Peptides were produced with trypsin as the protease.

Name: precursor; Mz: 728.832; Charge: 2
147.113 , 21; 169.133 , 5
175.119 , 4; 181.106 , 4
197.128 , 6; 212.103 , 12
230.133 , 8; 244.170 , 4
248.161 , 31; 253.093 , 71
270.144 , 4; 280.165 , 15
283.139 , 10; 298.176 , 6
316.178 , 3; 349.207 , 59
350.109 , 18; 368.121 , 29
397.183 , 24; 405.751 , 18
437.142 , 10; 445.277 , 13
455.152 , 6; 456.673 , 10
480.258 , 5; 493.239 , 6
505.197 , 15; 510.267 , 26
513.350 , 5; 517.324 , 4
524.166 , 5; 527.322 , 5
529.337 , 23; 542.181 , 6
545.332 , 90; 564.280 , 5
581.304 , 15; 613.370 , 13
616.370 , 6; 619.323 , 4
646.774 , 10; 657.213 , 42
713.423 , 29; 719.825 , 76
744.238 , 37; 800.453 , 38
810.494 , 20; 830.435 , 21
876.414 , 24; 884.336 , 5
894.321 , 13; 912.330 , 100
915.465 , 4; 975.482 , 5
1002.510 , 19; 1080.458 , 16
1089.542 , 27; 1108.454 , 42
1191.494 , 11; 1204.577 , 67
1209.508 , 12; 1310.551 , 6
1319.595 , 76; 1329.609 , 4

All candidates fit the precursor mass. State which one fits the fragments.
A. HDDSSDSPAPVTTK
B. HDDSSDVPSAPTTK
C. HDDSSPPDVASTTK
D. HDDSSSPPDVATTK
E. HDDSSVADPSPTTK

A, peptide HDDSSDSPAPVTTK. b and y ions matched in the spectrum: 23 for A, 17 for B, 15 for C, 15 for D and 15 for E.

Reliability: 0.99
Fragment annotation:
912.330: b9+
545.332: y5+
1319.595: y13+
719.825: parent-H2O++
253.093: b2+
1204.577: y12+
349.207: y3+
1108.454: b11+
657.213: b6+
800.453: y8+
744.238: b7+
248.161: y2+
368.121: b3+
713.423: y7+
1089.542: y11+
147.113: y1+
1002.510: y10+
350.109: b3-H2O+
1080.458: a11+
280.165: internal PVT-H2O
505.197: b10++
894.321: b9-H2O+
1209.508: b12+
1191.494: b12-H2O+
456.673: b9++
646.774: b13-H2O++
437.142: b4-H2O+
542.181: b5+
455.152: b4+
298.176: internal PVT
1310.551: b13+
493.239: y10-NH3++
197.128: internal PV
616.370: y6+
527.322: y5-H2O+
169.133: internal PV-CO
884.336: a9+